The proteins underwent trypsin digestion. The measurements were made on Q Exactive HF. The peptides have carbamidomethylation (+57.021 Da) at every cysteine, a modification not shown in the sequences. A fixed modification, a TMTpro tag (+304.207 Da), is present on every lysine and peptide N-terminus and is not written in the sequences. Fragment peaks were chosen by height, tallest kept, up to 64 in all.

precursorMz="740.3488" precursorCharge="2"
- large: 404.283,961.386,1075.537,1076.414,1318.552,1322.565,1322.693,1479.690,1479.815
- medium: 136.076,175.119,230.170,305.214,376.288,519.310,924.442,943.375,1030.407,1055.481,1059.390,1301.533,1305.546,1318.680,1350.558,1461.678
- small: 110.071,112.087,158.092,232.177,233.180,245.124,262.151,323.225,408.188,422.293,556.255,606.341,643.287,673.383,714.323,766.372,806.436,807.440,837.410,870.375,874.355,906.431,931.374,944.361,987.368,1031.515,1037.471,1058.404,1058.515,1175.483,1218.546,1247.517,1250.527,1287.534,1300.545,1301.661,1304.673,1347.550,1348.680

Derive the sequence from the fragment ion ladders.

The neutral mass of the precursor (m/z 740.3488, 2+) is 1478.683 Da.

y ladder as read from the C-terminus, with water plus a proton (19.018) as the base:
y1 175.119: +156.101 = R
y2 262.151: +87.032 = S
y4 556.255: +294.104 = maybe F + M(+15.99), or M + Y; order not shown
y5 643.287: +87.032 = S
y6 714.323: +71.036 = A
y7 874.355: +160.032 = C(+57.02)
y8 961.386: +87.031 = S
y9 1076.414: +115.028 = D
The last y ion falls 403.28 short of MH+, which corresponds to V with the terminal +304.21

b series, read from the N-terminus, beginning at a proton (1.007):
b1 404.283: +403.276 = V with the terminal +304.21
b2 519.310: +115.027 = D
b3 606.341: +87.031 = S
b4 766.372: +160.031 = C(+57.02)
b5 837.410: +71.038 = A
b6 924.442: +87.032 = S
b7 1055.481: +131.039 = M
b8 1218.546: +163.065 = Y
Subtracting water and the last b ion from MH+: 243.13 = maybe R + S; order not shown

VDSCASMYSR matches; calculated mass 1478.682 Da.

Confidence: firm, 99%
Peak annotations: 175.119 -> y1, 262.151 -> y2, 556.255 -> y4, 643.287 -> y5, 714.323 -> y6, 874.355 -> y7, 961.386 -> y8, 1076.414 -> y9, 404.283 -> b1, 519.310 -> b2, 606.341 -> b3, 766.372 -> b4, 837.410 -> b5, 924.442 -> b6, 1055.481 -> b7, 1218.546 -> b8, 158.092 -> y1-NH3, 245.124 -> y2-NH3, 408.188 -> y3-NH3, 943.375 -> y8-H2O, 944.361 -> y8-NH3, 1058.404 -> y9-H2O, 1059.390 -> y9-NH3, 906.431 -> b6-H2O, 1037.471 -> b7-H2O, 376.288 -> a1, 1479.690 -> precursor, 112.087 -> imm R-NH3, 136.076 -> imm Y, 305.214 -> cleaved tag